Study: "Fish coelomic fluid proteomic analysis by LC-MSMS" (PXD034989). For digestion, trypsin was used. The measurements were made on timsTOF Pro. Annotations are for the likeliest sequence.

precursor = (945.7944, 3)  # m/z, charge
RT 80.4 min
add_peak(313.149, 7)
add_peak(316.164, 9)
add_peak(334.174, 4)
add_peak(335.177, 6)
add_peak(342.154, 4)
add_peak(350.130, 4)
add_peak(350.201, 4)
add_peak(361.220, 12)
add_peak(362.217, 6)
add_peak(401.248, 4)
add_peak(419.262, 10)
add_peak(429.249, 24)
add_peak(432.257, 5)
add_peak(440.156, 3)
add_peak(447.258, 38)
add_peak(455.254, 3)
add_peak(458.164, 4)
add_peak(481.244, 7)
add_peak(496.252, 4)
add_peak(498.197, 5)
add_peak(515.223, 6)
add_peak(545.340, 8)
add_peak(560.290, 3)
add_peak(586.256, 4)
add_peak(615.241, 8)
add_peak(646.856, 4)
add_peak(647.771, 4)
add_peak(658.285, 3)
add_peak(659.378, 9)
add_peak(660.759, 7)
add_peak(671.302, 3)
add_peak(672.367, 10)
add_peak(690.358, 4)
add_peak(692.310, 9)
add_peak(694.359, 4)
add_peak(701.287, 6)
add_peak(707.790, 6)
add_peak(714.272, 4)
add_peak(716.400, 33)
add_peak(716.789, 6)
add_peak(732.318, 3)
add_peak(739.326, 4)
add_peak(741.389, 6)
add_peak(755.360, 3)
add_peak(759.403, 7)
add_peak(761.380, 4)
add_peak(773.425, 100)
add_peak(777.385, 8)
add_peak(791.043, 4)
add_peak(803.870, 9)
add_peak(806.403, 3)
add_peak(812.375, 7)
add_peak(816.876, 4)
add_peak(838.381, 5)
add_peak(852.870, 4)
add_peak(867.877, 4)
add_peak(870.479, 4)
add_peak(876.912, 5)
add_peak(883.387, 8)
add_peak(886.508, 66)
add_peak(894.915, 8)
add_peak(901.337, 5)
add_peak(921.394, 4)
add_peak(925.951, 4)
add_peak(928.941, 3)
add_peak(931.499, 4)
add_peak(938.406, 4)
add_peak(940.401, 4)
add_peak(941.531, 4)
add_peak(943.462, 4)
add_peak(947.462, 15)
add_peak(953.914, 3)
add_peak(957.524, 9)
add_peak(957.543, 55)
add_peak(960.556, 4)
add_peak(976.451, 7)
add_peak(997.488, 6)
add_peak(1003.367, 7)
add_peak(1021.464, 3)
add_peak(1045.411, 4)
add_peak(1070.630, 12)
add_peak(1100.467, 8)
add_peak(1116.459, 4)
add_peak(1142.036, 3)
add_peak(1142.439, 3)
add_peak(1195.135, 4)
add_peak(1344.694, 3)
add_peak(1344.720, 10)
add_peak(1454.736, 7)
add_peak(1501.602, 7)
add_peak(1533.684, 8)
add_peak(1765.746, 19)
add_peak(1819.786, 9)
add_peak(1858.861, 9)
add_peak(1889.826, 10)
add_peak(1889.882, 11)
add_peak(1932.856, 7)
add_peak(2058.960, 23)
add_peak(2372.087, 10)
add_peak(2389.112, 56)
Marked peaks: 313.149 is internal-PQS, 316.164 is b3-H2O, 334.174 is b3, 361.220 is y3, 419.262 is a4, 429.249 is b4-H2O, 432.257 is y4, 447.258 is b4, 545.340 is y5, 586.256 is internal-PQSWS, 659.378 is y6, 672.367 is b6, 701.287 is internal-PQSWSD, 716.400 is y7, 741.389 is b7-H2O, 759.403 is b7, 773.425 is y8, 886.508 is y9, 957.543 is y10, 1070.630 is y11, 1344.694 is y13, 1454.736 is y14-H2O, 1765.746 is b15, 1932.856 is b17-NH3, 2058.960 is y19-H2O, 2372.087 is y22-NH3, 2389.112 is y22
Putative IDs:
1. FVSIPQSWSDSEQNC(cam)LALGGNLASVR, probability 99%
PTMs: carbamidomethylation on C15
Molecular formula: C122H191N35O41S
Theoretical neutral mass: 2834.3657 Da
Intensity explained: 58%
Cleavages seen: 14 of 25